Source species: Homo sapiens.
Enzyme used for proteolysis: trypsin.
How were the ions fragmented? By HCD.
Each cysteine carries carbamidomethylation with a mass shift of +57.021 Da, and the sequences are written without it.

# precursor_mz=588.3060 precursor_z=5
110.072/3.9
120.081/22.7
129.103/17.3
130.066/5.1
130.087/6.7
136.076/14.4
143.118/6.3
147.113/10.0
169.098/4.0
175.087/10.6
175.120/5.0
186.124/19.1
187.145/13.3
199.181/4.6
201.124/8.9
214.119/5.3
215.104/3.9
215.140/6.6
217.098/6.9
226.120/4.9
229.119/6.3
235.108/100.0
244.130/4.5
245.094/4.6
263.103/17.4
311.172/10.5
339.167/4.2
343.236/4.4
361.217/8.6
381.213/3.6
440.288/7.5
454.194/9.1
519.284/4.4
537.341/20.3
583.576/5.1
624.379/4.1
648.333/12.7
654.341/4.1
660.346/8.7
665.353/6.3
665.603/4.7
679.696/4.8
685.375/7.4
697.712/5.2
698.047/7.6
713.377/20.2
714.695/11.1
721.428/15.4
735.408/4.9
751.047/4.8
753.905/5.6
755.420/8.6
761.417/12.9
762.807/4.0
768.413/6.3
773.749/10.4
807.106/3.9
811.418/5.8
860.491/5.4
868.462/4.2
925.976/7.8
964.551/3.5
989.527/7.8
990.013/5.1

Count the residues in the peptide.
26 residues in total.

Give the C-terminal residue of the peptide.
Lysine (K)

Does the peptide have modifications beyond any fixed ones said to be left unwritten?
Yes - deamidation on N13.

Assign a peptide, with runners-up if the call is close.
DFEGAVDLLDKLN[+0.9840]HYLEDKPSPPPVK
P(correct): 99%

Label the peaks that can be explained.
110.072 = imm H, 120.081 = imm F, 129.103 = y1-H2O, 130.087 = y1-NH3, 136.076 = imm Y, 147.113 = y1, 201.124 = int(DL-CO), 215.104 = int(VD), 229.119 = int(DL), 235.108 = a2, 244.130 = int(DK), 245.094 = b2-H2O, 263.103 = b2, 343.236 = y3, 361.217 = y7^2, 440.288 = y4, 537.341 = y5, 624.379 = y6, 685.375 = y12^2, 697.712 = y18^3, 698.047 = y18^3 13C, 721.428 = y7, 735.408 = y19^3, 753.905 = y13^2, 773.749 = y20^3, 811.418 = y14^2, 964.551 = y9, 989.527 = y17^2